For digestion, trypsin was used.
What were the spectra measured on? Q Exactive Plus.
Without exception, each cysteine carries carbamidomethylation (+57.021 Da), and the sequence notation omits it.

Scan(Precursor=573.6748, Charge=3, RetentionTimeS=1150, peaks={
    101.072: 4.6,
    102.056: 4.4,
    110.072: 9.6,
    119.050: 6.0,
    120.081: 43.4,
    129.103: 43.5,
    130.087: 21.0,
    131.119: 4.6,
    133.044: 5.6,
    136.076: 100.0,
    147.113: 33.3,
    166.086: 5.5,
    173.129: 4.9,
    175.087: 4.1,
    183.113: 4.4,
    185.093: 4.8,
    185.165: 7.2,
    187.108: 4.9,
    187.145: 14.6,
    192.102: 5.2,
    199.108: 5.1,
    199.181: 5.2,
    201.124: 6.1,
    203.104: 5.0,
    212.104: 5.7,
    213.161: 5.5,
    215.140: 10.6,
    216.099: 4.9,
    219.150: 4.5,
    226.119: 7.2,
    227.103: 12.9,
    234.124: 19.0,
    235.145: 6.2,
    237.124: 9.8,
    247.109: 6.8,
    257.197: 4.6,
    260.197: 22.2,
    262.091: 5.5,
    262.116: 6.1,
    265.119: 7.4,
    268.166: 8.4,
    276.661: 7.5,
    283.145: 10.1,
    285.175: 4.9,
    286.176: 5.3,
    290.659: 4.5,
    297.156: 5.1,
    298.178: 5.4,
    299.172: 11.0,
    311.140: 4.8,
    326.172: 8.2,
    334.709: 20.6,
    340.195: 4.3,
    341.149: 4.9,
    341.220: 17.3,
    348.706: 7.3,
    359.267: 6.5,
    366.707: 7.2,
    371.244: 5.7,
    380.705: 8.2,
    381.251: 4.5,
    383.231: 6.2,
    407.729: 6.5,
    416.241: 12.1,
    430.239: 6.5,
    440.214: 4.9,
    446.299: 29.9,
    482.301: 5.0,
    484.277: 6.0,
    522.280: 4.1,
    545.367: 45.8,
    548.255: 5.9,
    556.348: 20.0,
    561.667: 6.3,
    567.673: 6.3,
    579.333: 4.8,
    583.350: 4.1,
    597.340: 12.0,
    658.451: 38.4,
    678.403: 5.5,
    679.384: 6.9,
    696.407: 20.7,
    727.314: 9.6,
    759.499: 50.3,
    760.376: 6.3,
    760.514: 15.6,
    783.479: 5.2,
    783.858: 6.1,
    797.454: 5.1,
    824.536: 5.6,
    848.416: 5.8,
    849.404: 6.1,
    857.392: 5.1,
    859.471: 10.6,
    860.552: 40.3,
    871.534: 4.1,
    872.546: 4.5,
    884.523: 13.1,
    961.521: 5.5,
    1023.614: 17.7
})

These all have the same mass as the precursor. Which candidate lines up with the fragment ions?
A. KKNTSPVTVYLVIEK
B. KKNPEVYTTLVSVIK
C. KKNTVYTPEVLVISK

B = KKNPEVYTTLVSVIK. b and y ion matches: 4 for A, 18 for B and 7 for C.

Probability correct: 99%
Peaks accounted for: 147.113 is y1+; 260.197 is y2+; 359.267 is y3+; 446.299 is y4+; 545.367 is y5+; 658.451 is y6+; 759.499 is y7+; 860.552 is y8+; 1023.614 is y9+; 257.197 is b2+; 129.103 is b2++; 371.244 is b3+; 597.340 is b5+; 299.172 is b5++; 696.407 is b6+; 348.706 is b6++; 859.471 is b7+; 430.239 is b7++; 130.087 is y1-NH3+; 215.140 is y4-NH3++; 579.333 is b5-H2O+; 290.659 is b5-NH3++; 678.403 is b6-H2O+; 679.384 is b6-NH3+; 340.195 is b6-NH3++; 522.280 is b9-H2O++; 567.673 is precursor-H2O+++; 185.093 is TT-H2O internal; 185.165 is LV-CO internal; 187.108 is VS internal; 199.108 is PE-CO internal; 203.104 is TT internal; 212.104 is NP internal; 213.161 is LV internal; 227.103 is PE internal; 237.124 is YT-CO internal; 247.109 is YT-H2O internal; 265.119 is YT internal; 268.166 is VSV-H2O internal; 286.176 is VSV internal; 326.172 is PEV internal; 341.149 is NPE internal; 440.214 is NPEV internal; 102.056 is immonium E; 136.076 is immonium Y